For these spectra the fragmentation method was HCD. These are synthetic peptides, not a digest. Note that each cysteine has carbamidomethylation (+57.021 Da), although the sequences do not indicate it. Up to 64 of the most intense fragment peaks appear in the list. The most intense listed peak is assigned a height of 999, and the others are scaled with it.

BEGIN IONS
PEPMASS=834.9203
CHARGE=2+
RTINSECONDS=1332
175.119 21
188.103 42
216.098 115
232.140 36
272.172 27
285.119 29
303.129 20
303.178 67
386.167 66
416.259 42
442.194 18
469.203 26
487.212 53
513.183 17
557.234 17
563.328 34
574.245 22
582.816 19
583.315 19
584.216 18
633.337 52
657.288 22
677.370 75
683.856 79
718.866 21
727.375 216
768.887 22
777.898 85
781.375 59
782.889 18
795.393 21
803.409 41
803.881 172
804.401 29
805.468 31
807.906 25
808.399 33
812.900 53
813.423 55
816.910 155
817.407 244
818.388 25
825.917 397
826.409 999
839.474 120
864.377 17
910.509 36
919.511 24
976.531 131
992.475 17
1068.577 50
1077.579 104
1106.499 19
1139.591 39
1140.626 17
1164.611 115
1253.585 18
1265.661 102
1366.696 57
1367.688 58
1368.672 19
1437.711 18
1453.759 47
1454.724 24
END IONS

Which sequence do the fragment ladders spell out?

At charge 2+, a precursor m/z of 834.9203 gives a neutral mass of 1667.826 Da.

y series from the C-terminal end, starting value H2O + H+ (19.018):
y1 175.119: +156.101 = R
y2 232.140: +57.021 = G
y3 303.178: +71.038 = A
y4 416.259: +113.081 = L/I
y5 563.328: +147.069 = F
y6 677.370: +114.042 = N
y7 805.468: +128.098 = K
y8 919.511: +114.043 = N
y9 976.531: +57.020 = G
y10 1077.579: +101.048 = T
y11 1164.611: +87.032 = S
y12 1265.661: +101.050 = T
y13 1366.696: +101.035 = T
From the last y ion to the whole peptide (MH+): 302.14 = an open gap

b series | from N-terminus | start H+ (1.007):
b2 216.098: +215.091 = a gap that may be N + T, or Q + S (this step gives no order)
b3 303.129: +87.031 = S
b? 864.377: +561.248 = an open gap
b? 992.475: +128.098 = K
b? 1106.499: +114.024 = N
b? 1253.585: +147.086 = F
b? 1437.711: +184.126 = a gap that may be A + L/I (this step gives no order)
Subtracting water and the last b ion from MH+: 213.11 = a gap that may be G + R, or N + V (this step gives no order)

Partial sequence: <215.091>STTSTGNKNFLAGR. Leu and Ile weigh the same, so both are written L.

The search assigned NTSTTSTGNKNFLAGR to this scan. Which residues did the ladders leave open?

NT weighs 215.091, for the gap of 215.091.
Whole peptide: calculated 1667.823 Da, measured 1667.826.

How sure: 99%
What each peak is:
- 175.119: y1
- 188.103: a2
- 216.098: b2
- 232.140: y2
- 285.119: b3-H2O
- 303.129: b3
- 303.178: y3
- 386.167: b4-H2O
- 416.259: y4
- 487.212: b5-H2O
- 563.328: y5
- 574.245: b6-H2O
- 582.816: y11^2
- 583.315: y11^2 M+1
- 633.337: y12^2
- 677.370: y6
- 683.856: y13^2
- 718.866: y14-NH3^2
- 727.375: y14^2
- 768.887: y15-H2O^2
- 777.898: y15^2
- 805.468: y7
- 825.917: precursor-H2O^2
- 826.409: precursor-NH3^2
- 864.377: b9
- 919.511: y8
- 976.531: y9
- 992.475: b10
- 1077.579: y10
- 1106.499: b11
- 1164.611: y11
- 1253.585: b12
- 1265.661: y12
- 1366.696: y13
- 1367.688: y13 M+1
- 1437.711: b14
- 1453.759: y14